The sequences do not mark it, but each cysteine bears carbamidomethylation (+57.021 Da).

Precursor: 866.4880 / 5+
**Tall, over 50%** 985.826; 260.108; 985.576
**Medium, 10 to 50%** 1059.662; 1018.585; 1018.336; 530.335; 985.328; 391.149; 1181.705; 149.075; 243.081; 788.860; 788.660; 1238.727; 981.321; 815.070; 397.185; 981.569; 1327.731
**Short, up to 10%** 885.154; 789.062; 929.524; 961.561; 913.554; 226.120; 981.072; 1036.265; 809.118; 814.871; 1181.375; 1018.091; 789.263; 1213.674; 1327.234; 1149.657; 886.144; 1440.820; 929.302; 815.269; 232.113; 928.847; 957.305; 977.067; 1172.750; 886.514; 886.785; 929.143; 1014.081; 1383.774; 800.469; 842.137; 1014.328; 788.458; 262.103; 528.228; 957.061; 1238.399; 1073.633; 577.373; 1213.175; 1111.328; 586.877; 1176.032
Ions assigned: 577.37 = y5 | 1059.66 = y9 | 530.34 = y9 2+ | 1172.75 = y10 | 586.88 = y10 2+ | 1073.63 = y28 3+ | 1111.33 = y29 3+ | 1181.38 = y31 3+ | 1238.40 = y33 3+ | 788.46 = y35 5+ | 260.11 = b2 | 391.15 = b3 | 243.08 = b2-NH3 | 232.11 = a2 | 397.19 = int(PQGN) | 788.66 = y35 5+ iso1 | 788.86 = y35 5+ iso2 | 789.06 = y35 5+ iso3 | 1181.71 = y31 3+ iso1 | 1238.73 = y33 3+ iso1
Sequences that fit: {"MQMPQGNPLLLSHTLQELLARDTVQVELIPEKKGLFLK": "60%", "other": "40%"}
Measured neutral mass: 4327.404 Da

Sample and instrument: The material is from Homo sapiens. Digestion protease: trypsin. Fragmentation method: HCD.